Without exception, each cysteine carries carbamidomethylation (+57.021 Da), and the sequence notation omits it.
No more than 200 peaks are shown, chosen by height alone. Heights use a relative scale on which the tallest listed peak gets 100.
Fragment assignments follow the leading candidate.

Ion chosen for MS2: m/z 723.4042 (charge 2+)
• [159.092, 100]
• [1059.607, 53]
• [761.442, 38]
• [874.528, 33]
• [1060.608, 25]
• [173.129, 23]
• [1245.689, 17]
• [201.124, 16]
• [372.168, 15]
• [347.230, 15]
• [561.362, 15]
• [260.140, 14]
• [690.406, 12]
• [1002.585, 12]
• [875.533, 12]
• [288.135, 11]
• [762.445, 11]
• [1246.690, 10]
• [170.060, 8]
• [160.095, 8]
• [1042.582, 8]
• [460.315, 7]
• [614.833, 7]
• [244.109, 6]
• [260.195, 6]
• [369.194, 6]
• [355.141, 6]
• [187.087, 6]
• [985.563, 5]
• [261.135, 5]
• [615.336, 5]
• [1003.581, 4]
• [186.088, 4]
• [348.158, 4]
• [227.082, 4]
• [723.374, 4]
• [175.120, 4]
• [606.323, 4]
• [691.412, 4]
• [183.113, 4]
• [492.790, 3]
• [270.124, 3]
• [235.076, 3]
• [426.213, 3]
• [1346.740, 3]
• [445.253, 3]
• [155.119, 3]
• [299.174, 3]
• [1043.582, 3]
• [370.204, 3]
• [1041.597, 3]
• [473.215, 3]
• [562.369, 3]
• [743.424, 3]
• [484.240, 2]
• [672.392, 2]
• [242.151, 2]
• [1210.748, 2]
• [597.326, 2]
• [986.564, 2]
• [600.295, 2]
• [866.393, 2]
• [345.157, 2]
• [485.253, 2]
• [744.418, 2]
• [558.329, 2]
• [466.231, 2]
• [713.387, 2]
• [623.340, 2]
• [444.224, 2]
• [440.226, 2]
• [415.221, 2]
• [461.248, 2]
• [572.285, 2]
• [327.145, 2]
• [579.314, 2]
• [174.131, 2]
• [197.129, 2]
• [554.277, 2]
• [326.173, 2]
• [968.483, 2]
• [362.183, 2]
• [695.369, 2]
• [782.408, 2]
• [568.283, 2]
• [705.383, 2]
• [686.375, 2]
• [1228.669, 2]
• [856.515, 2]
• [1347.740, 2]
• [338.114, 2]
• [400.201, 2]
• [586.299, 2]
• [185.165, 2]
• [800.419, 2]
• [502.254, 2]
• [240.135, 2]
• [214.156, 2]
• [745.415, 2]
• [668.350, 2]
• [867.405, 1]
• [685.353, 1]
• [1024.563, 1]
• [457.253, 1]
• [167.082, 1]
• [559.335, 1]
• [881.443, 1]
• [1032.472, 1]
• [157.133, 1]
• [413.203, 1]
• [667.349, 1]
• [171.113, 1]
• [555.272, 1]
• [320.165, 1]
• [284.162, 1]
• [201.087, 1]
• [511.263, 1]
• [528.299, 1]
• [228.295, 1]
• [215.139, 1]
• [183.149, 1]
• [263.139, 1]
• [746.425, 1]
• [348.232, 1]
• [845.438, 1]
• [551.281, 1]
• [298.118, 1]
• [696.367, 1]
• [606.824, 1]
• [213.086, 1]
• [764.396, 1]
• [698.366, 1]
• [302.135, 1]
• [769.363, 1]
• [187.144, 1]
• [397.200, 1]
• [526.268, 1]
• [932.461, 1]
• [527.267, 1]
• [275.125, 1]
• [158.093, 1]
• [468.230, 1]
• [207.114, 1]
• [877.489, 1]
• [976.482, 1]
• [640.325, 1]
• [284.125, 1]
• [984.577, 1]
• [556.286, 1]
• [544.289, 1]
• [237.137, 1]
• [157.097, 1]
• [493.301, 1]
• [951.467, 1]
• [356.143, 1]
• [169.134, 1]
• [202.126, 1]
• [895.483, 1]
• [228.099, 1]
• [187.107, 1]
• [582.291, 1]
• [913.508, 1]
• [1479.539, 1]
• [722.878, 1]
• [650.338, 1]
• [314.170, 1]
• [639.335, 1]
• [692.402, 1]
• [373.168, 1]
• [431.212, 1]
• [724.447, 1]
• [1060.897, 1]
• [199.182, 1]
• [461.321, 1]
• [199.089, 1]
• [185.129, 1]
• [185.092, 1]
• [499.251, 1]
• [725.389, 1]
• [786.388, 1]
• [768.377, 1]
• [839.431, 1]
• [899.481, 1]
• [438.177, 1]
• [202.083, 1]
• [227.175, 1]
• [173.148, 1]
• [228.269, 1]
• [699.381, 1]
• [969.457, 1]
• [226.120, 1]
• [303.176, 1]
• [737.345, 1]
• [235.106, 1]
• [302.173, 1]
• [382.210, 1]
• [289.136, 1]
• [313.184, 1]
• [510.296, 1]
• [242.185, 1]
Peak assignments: 260.195 y2 +LK; 347.230 y3 +S; 460.315 y4 +L; 561.362 y5 +T; 690.406 y6 +E; 761.442 y7 +A; 874.528 y8 +L; 1002.585 y9 +Q; 1059.607 y10 +G; 1245.689 y11 +W; 623.340 y11 2+; 1346.740 y12 +T; 201.124 b2 +VT; 444.224 b4 +WG; 572.285 b5 +Q; 242.185 y2-H2O; 672.392 y6-H2O; 743.424 y7-H2O; 744.418 y7-NH3; 856.515 y8-H2O; 984.577 y9-H2O; 985.563 y9-NH3; 492.790 y9-H2O 2+; 1041.597 y10-H2O; 1042.582 y10-NH3; 1228.669 y11-NH3; 614.833 y11-NH3 2+; 183.113 b2-H2O; 369.194 b3-H2O; 426.213 b4-H2O; 554.277 b5-H2O; 667.349 b6-H2O; 968.483 b9-H2O; 173.129 a2; 544.289 a5; 157.133 internal LA-CO; 158.093 internal GQ-CO; 185.129 internal LA; 186.088 internal GQ; 187.144 internal TL-CO; 197.129 internal TL-H2O; 201.087 internal AE; 214.156 internal QL-CO; 215.139 internal TL; 242.151 internal QL; 244.109 internal WG; 260.140 internal TW-CO; 270.124 internal TW-H2O; 284.125 internal AET-H2O; 284.162 internal TLS-H2O; 288.135 internal TW; 299.174 internal GQL; 302.135 internal AET; 302.173 internal TLS; 314.170 internal LAE; 327.145 internal TWG-H2O; 345.157 internal TWG; 372.168 internal WGQ; 415.221 internal LAET; 431.212 internal ETLS; 473.215 internal TWGQ; 485.253 internal WGQL; 159.092 W immonium; 160.095 W immonium iso1; 174.131 a2 iso1; 202.126 b2 iso1; 289.136 internal TW iso1; 348.232 y3 iso1; 373.168 internal WGQ iso1; 461.321 y4 iso1; 562.369 y5 iso1; 615.336 y11-NH3 2+ iso1; 691.412 y6 iso1; 745.415 y7-NH3 iso1; 746.425 y7-NH3 iso2; 762.445 y7 iso1; 875.533 y8 iso1; 986.564 y9-NH3 iso1; 1003.581 y9 iso1; 1043.582 y10-NH3 iso1; 1060.608 y10 iso1; 1246.690 y11 iso1; 1347.740 y12 iso1
First choice: VTWGQLAETLSLK (confidence 99%)
Mods: none
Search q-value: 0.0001
Measured neutral mass: 1444.794 Da

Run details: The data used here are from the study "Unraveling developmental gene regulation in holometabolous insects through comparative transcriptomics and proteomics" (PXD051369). The specimen is from Bombyx mori. Sample conditions: material: whole animal; time: egg, freshly laid (white); stage: egg. Digestion enzyme: trypsin. For these measurements the instrument was Orbitrap Exploris 480 and fragmentation was done by HCD.